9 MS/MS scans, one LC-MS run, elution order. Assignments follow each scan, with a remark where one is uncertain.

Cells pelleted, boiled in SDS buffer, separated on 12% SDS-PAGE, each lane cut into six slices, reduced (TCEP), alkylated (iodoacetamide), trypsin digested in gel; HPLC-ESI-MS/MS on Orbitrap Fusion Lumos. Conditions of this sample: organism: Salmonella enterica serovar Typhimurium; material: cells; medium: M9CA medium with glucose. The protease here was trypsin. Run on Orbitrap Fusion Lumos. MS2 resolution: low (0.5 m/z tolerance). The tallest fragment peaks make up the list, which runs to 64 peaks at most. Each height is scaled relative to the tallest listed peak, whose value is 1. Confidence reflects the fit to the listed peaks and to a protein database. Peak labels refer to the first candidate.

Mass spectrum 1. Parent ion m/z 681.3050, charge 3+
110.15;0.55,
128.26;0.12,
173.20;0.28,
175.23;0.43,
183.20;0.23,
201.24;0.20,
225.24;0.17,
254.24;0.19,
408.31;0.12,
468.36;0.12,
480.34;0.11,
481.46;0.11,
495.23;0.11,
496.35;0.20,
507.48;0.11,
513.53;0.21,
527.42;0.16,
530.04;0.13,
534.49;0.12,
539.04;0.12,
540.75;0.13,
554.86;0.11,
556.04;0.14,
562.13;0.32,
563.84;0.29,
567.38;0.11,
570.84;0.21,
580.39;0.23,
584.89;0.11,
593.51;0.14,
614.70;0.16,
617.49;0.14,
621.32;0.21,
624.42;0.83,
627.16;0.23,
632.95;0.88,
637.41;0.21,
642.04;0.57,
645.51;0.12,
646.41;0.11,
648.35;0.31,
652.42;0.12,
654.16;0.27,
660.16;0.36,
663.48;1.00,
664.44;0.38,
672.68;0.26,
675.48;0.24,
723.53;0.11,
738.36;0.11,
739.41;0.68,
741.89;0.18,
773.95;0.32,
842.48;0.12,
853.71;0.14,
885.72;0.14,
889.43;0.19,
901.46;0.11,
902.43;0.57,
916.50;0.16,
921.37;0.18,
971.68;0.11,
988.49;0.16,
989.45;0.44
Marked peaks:
* 175.23 = y1+
* 567.38 = y5+
* 624.42 = y6+
* 739.41 = y7+
* 902.43 = y8+
* 989.45 = y9+
* 495.23 = y9++
* 563.84 = y10++
* 637.41 = y11++
* 723.53 = y13++
* 842.48 = y15++
* 921.37 = y17++
* 648.35 = y18+++
* 201.24 = b2+
* 916.50 = b9+
* 527.42 = b10++
* 652.42 = b12++
* 738.36 = b14++
* 183.20 = b2-H2O+
* 254.24 = b3-H2O+
* 173.20 = a2+
* 468.36 = a5+
* 496.35 = y4+ or b5+
* 562.13 = y15+++ or b11-H2O++
* 570.84 = b11++ or b16+++
* 773.95 = y14++ or b15++
* 675.48 = prec-H2O+++
* 110.15 = immonium H
Interpretation: VTASHTTAM(+15.99)HSYN(+0.98)GAYASR
Estimated probability: 99%
Theoretical neutral mass: 2040.8960 Da | Cleavages seen: 12 of 18 | Precursor neutral mass: 2040.893 Da

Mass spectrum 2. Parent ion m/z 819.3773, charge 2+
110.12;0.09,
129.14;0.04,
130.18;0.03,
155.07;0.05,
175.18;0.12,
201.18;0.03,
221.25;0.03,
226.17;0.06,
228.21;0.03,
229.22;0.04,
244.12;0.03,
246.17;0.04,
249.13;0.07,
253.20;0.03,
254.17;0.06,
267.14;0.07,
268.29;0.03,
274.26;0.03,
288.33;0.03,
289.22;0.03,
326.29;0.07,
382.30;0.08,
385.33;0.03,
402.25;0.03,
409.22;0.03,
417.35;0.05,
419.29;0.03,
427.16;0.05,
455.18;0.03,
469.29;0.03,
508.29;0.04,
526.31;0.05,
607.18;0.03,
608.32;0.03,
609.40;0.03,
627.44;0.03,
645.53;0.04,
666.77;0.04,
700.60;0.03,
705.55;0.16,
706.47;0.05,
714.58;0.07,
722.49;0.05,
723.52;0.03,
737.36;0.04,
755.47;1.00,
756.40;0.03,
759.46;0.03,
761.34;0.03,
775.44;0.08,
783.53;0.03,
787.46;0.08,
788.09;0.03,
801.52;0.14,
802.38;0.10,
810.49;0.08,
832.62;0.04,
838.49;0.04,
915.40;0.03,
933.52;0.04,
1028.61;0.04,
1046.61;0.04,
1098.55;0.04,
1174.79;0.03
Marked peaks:
* 175.18 = y1+
* 246.17 = y2+
* 838.49 = y7+
* 267.14 = b2+
* 427.16 = b3+
* 915.40 = b7+
* 228.21 = y2-H2O+
* 229.22 = y2-NH3+
* 933.52 = y8-H2O+
* 249.13 = b2-H2O+
* 409.22 = b3-H2O+
* 110.12 = immonium H
Interpretation: EHC(+57.02)IFLDNPHQ(+0.98)AR
Estimated probability: 65%
Next best: EHC(+57.02)IFLDN(+0.98)PHQAR (25%)
Precursor neutral mass: 1636.740 Da

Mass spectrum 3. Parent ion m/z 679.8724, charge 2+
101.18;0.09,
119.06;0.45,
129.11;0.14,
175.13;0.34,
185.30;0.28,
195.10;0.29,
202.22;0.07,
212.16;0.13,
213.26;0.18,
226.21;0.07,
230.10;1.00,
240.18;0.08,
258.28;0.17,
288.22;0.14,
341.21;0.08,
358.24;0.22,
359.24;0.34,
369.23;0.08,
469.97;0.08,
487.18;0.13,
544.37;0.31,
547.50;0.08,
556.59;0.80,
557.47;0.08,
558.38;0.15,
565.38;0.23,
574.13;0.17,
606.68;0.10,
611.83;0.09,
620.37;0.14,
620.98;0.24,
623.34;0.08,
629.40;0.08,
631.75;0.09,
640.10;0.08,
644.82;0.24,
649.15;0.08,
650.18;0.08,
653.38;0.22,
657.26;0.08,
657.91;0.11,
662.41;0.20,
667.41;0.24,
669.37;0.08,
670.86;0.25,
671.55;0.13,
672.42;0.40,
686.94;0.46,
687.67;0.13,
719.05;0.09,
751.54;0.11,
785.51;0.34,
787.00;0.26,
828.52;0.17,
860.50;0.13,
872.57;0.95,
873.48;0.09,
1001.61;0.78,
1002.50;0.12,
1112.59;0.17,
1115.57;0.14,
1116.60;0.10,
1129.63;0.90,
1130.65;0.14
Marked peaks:
* 175.13 = y1+
* 288.22 = y2+
* 359.24 = y3+
* 544.37 = y4+
* 672.42 = y5+
* 785.51 = y6+
* 872.57 = y7+
* 1001.61 = y8+
* 1129.63 = y9+
* 565.38 = y9++
* 629.40 = y10++
* 230.10 = b2+
* 358.24 = b3+
* 487.18 = b4+
* 574.13 = b5+
* 1112.59 = y9-NH3+
* 212.16 = b2-H2O+
* 669.37 = b6-H2O+
* 202.22 = a2+
* 670.86 = prec-H2O++
* 873.48 = y7+ 13C
* 1002.50 = y8+ 13C
* 1130.65 = y9+ 13C
Interpretation: TQQESLQK(+57.02)ALR
Estimated probability: 90%
Theoretical neutral mass: 1357.7314 Da | Cleavages seen: 10 of 10 | Precursor neutral mass: 1357.730 Da

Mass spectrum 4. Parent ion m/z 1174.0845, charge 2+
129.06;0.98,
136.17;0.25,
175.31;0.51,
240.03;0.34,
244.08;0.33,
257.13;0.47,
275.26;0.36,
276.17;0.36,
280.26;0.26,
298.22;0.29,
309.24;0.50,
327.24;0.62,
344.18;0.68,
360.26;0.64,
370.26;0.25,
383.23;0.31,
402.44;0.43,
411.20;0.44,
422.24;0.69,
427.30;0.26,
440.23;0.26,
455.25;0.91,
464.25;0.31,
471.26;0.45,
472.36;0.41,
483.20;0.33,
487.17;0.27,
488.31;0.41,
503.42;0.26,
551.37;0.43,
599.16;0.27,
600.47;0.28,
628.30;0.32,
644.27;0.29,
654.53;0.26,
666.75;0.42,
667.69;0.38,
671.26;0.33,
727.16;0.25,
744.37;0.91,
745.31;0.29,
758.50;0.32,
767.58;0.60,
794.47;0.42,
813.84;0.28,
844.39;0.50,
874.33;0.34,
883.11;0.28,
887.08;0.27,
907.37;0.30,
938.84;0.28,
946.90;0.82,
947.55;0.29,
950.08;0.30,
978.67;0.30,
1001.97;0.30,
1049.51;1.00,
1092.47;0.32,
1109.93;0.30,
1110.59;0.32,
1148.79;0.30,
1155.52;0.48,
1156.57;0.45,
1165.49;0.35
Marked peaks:
* 275.26 = y2+
* 422.24 = y3+
* 551.37 = y4+
* 794.47 = y6+
* 978.67 = y8+
* 1049.51 = y9+
* 1148.79 = y10+
* 767.58 = y13++
* 327.24 = b3+
* 455.25 = b4+
* 600.47 = b10++
* 309.24 = b3-H2O+
* 427.30 = a4+
* 1165.49 = prec-H2O++
Interpretation: Q(-17.03)SQQPFDKEQVAALNEEFKK
Estimated probability: 20%
Next best: QSQQPFDKEQ(-17.03)VAALNEEFKK (20%); QSQ(-17.03)QPFDKEQVAALNEEFKK (15%); QSQQ(-17.03)PFDKEQVAALNEEFKK (15%)
Precursor neutral mass: 2346.154 Da

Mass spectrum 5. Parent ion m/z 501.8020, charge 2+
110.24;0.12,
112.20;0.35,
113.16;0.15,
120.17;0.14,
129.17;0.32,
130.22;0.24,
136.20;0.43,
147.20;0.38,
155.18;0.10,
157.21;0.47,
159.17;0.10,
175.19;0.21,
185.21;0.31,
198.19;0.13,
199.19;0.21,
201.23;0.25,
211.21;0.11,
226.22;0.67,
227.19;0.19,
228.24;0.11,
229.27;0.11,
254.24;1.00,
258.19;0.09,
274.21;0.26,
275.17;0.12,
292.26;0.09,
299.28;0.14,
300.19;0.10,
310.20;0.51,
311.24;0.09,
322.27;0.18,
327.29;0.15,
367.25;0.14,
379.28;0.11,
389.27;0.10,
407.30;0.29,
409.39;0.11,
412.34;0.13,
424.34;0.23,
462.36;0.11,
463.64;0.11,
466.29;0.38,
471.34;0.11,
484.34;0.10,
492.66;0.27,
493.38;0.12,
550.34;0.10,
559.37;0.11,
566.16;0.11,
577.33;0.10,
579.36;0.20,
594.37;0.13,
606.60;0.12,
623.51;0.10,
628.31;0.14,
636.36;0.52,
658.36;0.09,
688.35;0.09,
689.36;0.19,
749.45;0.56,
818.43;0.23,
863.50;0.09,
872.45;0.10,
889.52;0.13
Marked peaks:
* 147.20 = y1+
* 310.20 = y2+
* 409.39 = y3+
* 466.29 = y4+
* 579.36 = y5+
* 636.36 = y6+
* 749.45 = y7+
* 863.50 = y8+
* 254.24 = b2+
* 367.25 = b3+
* 424.34 = b4+
* 594.37 = b6+
* 129.17 = y1-H2O+
* 577.33 = b6-NH3+
* 112.20 = a1+
* 226.22 = a2+
* 136.20 = immonium Y
Interpretation: (+26.02)-INLGIGVYK
Estimated probability: 85%
Theoretical neutral mass: 1001.5910 Da | Cleavages seen: 8 of 8 | Precursor neutral mass: 1001.589 Da

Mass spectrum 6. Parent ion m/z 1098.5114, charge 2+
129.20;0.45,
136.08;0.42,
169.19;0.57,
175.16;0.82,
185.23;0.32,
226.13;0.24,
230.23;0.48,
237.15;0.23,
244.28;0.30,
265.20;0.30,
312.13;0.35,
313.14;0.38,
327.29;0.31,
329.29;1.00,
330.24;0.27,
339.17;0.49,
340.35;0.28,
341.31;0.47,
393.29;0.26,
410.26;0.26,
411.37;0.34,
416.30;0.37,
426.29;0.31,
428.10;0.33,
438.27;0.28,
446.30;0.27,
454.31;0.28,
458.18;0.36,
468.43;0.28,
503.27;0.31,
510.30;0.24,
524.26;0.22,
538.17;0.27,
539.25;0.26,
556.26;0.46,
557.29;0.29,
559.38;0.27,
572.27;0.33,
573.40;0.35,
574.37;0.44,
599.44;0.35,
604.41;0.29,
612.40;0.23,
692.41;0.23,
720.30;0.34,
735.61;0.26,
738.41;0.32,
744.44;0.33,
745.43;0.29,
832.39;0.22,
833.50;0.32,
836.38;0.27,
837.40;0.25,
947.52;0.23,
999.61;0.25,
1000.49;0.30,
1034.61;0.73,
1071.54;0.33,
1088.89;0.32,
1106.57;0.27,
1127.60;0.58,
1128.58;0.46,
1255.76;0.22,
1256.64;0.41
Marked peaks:
* 175.16 = y1+
* 329.29 = y3+
* 458.18 = y4+
* 572.27 = y5+
* 836.38 = y7+
* 999.61 = y8+
* 1127.60 = y10+
* 1255.76 = y12+
* 446.30 = b4+
* 503.27 = b5+
* 574.37 = b6+
* 327.29 = b3-H2O+
* 556.26 = b6-H2O+
* 1106.57 = b12-H2O+
* 1088.89 = prec-H2O++
* 136.08 = immonium Y
* 1128.58 = y10+ 13C
Interpretation: DTKTGAYMAGAGAYTYNEPGR as its M+2 isotope
Estimated probability: 55%
Next best: DTKTGAYMAGAGAYTYN(+0.98)EPGR as its M+1 isotope (35%)
Precursor neutral mass: 2195.008 Da (M+2 peak)

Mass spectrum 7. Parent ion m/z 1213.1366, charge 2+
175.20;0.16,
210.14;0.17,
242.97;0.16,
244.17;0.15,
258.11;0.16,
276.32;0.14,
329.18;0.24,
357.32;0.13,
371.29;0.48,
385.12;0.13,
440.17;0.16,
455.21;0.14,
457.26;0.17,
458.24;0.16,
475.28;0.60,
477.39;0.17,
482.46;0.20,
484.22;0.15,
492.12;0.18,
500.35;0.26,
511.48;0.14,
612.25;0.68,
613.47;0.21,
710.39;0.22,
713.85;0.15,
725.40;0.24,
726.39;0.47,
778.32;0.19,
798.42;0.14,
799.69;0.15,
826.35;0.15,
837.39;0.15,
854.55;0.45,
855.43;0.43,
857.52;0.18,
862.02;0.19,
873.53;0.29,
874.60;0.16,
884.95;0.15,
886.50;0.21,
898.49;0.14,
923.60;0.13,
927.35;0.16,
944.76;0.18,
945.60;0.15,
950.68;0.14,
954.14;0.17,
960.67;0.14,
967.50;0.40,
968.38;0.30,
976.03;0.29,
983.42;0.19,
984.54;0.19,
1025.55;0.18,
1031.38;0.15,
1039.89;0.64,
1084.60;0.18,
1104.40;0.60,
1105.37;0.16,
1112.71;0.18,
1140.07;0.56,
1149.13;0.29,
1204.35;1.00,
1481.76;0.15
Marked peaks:
* 475.28 = y4+
* 612.25 = y5+
* 873.53 = y7+
* 371.29 = b3+
* 500.35 = b4+
* 1025.55 = b9+
* 1112.71 = b10+
* 1481.76 = b13+
* 1140.07 = b20++
* 329.18 = y3-H2O+
* 457.26 = y4-H2O+
* 482.46 = b4-H2O+
* 837.39 = b7-H2O+
* 950.68 = b8-H2O+
* 726.39 = y6+ or b6+
* 1204.35 = prec-H2O++
* 874.60 = y7+ 13C
Interpretation: VRDQ(+0.98)LLEIGSQQLAFNHQEAK
Estimated probability: 40%
Next best: VRDQLLEIGSQQLAFNHQEAK as its M+1 isotope (40%); VRDQLLEIGSQ(+0.98)QLAFNHQEAK (5%)
Precursor neutral mass: 2424.259 Da

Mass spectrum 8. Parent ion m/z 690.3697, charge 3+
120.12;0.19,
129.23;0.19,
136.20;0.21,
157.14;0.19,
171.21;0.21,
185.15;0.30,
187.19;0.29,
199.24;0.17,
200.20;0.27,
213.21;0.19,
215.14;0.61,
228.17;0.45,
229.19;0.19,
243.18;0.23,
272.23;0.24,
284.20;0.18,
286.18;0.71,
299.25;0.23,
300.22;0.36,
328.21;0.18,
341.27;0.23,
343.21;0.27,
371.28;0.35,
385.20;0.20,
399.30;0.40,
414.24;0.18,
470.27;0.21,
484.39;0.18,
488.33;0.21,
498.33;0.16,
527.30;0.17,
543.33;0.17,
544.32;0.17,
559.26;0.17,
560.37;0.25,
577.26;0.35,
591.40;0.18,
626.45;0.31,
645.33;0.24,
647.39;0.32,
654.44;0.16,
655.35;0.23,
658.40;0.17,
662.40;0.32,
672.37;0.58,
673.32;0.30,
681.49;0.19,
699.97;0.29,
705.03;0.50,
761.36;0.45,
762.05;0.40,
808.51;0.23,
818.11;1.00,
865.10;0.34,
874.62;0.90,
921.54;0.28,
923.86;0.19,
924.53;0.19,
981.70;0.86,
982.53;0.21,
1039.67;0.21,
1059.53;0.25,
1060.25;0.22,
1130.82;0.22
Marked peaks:
* 371.28 = y3+
* 761.36 = y6+
* 874.62 = y7+
* 658.40 = y12++
* 215.14 = b2+
* 343.21 = b4+
* 654.44 = b14++
* 157.14 = y1-H2O+
* 560.37 = b12-H2O++
* 645.33 = b14-H2O++
* 187.19 = a2+
* 272.23 = y2+ or b3+
Interpretation: LTGATPPDTGILGIM(+15.99)KDVPR as its M+1 isotope
Estimated probability: 35%
Precursor neutral mass: 2068.087 Da (M+1 peak)

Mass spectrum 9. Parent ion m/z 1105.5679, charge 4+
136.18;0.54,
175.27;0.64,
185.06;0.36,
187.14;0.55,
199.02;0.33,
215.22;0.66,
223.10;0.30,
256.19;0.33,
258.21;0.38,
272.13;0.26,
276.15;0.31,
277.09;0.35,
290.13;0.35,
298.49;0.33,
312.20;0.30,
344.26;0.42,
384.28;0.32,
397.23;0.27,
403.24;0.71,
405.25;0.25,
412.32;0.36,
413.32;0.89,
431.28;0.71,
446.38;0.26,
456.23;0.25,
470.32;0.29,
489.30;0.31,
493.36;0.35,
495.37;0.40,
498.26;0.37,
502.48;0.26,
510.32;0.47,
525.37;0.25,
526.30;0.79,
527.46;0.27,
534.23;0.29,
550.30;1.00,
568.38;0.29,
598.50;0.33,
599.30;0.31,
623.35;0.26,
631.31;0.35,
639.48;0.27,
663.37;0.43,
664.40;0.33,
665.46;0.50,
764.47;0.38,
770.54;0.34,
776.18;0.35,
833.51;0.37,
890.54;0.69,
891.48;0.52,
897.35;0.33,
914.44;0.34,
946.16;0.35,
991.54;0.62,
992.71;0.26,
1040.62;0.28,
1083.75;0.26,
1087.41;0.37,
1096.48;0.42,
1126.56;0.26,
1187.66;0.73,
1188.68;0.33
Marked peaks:
* 175.27 = y1+
* 290.13 = y2+
* 403.24 = y3+
* 550.30 = y4+
* 663.37 = y5+
* 833.51 = y7+
* 890.54 = y8+
* 991.54 = y9+
* 1187.66 = y11+
* 215.22 = b2+
* 344.26 = b3+
* 431.28 = b4+
* 1087.41 = b20++
* 272.13 = y2-H2O+
* 526.30 = b5-H2O+
* 623.35 = b6-H2O+
* 187.14 = a2+
* 136.18 = immonium Y
* 527.46 = b5-H2O+ 13C
* 992.71 = y9+ 13C
* 1188.68 = y11+ 13C
Interpretation: DVESLPLNGIGLVEM(+15.99)TFDEPLALDIYQQNPVTGGLIFIDR as its M+1 isotope
Estimated probability: 75%
Next best: DVESLPLN(+0.98)GIGLVEM(+15.99)TFDEPLALDIYQQNPVTGGLIFIDR (15%)
Precursor neutral mass: 4418.242 Da (M+1 peak)